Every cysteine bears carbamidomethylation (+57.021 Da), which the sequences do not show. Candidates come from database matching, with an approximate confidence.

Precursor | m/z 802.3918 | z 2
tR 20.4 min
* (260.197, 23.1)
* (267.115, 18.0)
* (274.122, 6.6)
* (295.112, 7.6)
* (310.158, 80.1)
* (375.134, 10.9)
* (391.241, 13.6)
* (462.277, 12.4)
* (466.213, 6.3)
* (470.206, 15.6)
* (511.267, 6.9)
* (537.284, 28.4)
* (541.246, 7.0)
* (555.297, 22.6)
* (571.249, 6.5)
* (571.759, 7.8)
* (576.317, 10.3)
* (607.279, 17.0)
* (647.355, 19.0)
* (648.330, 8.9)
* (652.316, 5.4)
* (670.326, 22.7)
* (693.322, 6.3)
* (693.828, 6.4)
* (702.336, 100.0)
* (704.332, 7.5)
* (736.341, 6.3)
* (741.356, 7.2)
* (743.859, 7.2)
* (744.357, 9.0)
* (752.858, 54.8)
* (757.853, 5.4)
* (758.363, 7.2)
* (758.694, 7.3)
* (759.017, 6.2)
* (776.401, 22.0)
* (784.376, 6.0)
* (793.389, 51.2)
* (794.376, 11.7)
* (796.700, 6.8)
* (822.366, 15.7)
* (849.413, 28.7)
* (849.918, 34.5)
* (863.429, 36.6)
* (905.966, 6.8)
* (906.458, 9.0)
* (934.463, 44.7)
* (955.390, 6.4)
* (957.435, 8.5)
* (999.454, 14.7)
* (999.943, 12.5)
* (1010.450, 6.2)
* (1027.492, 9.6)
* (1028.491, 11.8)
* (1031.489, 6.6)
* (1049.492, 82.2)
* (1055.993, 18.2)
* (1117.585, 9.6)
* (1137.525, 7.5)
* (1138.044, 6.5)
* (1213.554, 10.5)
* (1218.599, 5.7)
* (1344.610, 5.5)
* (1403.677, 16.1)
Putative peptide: VTK(+226.08)DASEANAMLK (confidence 90%)
Elemental formula: C67H114N18O23S2; Monoisotopic mass: 1602.7746 Da; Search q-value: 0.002; Protein match: Dienelactone hydrolase family protein (MXAN_6883, Q1CX75); Position in protein: 68-80; Observed mass: 1602.769 Da; Order not shown by the fragments: L12-K13
Ion assignments:
y2: 260.197
y3: 391.241
y4: 462.277
int K(+226.08)D: 470.206
b3-H2O: 537.284
int K(+226.08)DA: 541.246
b3: 555.297
b9^2+: 571.759
y5: 576.317
b10^2+: 607.279
y6: 647.355
b4-H2O: 652.316
b4: 670.326
y11-H2O^2+: 693.322
y11-NH3^2+: 693.828
y11^2+: 702.336
b5: 741.356
y12-H2O^2+: 743.859
y12-NH3^2+: 744.357
y12^2+: 752.858
y7: 776.401
p-H2O^2+: 793.389
y8: 863.429
y9: 934.463
b7: 957.435
b8-H2O: 1010.450
b8: 1028.491
y10-H2O: 1031.489
y10: 1049.492
b10: 1213.554
b11: 1344.610
y11: 1403.677

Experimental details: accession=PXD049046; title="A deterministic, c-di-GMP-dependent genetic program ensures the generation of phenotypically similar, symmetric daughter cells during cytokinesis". Organism of origin: Myxococcus xanthus. The sample: material: cells; treatment: biotin 100 µM and cephalexin 35 µg/ml; time: 4 h; medium: 1% CTT liquid medium; extract: streptavidin enrichment of biotinylated proteins, on-bead tryptic digest. For digestion, trypsin was used. MS instrument: Orbitrap Exploris 480 | fragmentation: HCD.